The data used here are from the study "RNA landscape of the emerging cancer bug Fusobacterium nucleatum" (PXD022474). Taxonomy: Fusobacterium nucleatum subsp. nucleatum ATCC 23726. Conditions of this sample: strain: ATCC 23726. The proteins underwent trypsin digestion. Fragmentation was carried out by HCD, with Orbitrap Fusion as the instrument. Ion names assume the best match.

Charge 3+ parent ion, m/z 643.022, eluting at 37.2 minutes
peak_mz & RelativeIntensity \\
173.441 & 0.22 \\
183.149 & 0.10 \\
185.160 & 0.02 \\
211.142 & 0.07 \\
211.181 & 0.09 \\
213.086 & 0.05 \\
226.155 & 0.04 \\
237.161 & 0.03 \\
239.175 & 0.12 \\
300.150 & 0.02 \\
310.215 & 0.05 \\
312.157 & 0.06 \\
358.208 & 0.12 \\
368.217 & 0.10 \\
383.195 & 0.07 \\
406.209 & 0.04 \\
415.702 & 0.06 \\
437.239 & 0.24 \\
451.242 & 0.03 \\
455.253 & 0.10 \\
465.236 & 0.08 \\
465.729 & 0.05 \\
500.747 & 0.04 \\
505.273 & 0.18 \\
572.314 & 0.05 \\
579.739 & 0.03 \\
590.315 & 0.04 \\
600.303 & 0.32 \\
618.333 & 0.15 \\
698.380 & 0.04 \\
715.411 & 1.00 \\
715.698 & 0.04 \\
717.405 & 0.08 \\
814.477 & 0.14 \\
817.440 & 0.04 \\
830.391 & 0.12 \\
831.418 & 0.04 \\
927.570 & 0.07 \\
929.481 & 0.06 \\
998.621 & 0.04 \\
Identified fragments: 406.209 (y4) | 505.273 (y5 +V) | 715.411 (y7 +PI) | 358.208 (y7++) | 814.477 (y8 +V) | 927.570 (y9 +I) | 239.175 (b2 +(+26)-LV) | 368.217 (b3 +E) | 455.253 (b4 +S) | 830.391 (b7 +YPD) | 698.380 (y7-NH3) | 437.239 (b4-H2O) | 600.303 (b5-H2O) | 211.181 (a2) | 183.149 (PI-CO internal) | 211.142 (PI internal) | 213.086 (PD internal) | 310.215 (IVP internal) | 312.157 (PDV internal) | 383.195 (PDVA internal)
Sequences that fit:
#1 (+26)-LVESYPDVAIVPIVSSGR (85%)
#2 another sequence or form (15%)
Mods: an acetaldehyde adduct on the N-terminus; Theoretical neutral mass: 1926.0462 Da; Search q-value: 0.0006; Source protein: Oxidoreductase, 2-nitropropane dioxygenase family protein (HMPREF0397_0307, D5RAS2); Residues the ladder does not order: L1-V2, Y5-D7, V8-A9, P12-I13, S15-R18